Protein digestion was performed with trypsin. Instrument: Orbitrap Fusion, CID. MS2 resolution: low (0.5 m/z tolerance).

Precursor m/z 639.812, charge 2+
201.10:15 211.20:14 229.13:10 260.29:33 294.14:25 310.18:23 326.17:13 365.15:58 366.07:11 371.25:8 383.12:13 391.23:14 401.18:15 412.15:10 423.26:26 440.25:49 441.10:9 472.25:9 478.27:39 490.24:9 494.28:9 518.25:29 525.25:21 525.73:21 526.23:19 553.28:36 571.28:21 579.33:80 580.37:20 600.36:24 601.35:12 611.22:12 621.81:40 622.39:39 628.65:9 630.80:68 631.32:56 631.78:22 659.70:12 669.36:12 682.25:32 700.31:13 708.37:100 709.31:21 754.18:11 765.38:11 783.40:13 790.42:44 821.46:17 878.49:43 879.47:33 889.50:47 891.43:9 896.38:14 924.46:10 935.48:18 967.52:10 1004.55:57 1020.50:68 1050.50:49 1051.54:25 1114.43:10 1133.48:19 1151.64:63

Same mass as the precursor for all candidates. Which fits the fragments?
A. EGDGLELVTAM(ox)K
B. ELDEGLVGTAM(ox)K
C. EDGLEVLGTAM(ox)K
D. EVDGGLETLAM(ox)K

EVDGGLETLAM(ox)K, option D. b and y ions that find a matching peak: 4 for A, 3 for B, 3 for C and 14 for D.

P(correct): 99%
Assigned peaks:
* 201.10 = a2
* 211.20 = b2-H2O
* 229.13 = b2
* 294.14 = y2
* 326.17 = b3-H2O
* 365.15 = y3
* 366.07 = y3 13C
* 383.12 = b4-H2O
* 401.18 = b4
* 478.27 = y4
* 525.73 = y10++
* 553.28 = b6-H2O
* 571.28 = b6
* 579.33 = y5
* 580.37 = y5 13C
* 630.80 = precursor-H2O++
* 682.25 = b7-H2O
* 700.31 = b7
* 708.37 = y6
* 709.31 = y6 13C
* 783.40 = b8-H2O
* 821.46 = y7
* 878.49 = y8
* 896.38 = b9-H2O
* 935.48 = y9
* 967.52 = b10-H2O
* 1050.50 = y10
* 1051.54 = y10 13C
* 1114.43 = b11-H2O